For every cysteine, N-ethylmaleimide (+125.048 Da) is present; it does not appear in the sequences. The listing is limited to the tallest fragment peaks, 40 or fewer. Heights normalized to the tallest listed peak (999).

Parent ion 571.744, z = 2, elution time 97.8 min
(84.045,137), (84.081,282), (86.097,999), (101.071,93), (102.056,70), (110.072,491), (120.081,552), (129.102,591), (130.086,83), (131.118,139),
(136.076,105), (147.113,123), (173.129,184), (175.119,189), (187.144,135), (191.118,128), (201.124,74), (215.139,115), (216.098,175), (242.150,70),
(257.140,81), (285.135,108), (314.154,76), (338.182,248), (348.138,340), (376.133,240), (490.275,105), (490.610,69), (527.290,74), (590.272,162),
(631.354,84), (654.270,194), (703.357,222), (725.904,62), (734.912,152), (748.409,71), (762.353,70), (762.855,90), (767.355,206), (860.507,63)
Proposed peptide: FCLGM[Oxidation]M[Oxidation]QR, probability 0.90
Modifications: oxidation on M5 and oxidation on M6
Theoretical neutral mass: 1141.4719 Da
Protein match: Protein MON2 homolog (mon2, Q9VLT1)
Position in protein: 86-93
Taxon: Drosophila melanogaster
Peak annotations: 84.045 (imm. Q-17), 86.097 (imm. L/I), 101.071 (imm. Q), 120.081 (imm. F), 175.119 (y1), 348.138 (a2), 376.133 (b2), 590.272 (y5-64), 654.270 (y5), 703.357 (y6-64), 767.355 (y6)

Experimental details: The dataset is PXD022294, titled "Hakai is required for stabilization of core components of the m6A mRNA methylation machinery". Sample organism: Drosophila melanogaster. Experimental condition: strain: S2R+; material: cells; genotype: control knockdown (lacZ dsRNA). Proteins were subjected to digestion with trypsin. Mass spectrometer: Q Exactive Plus. Fragmentation method: HCD.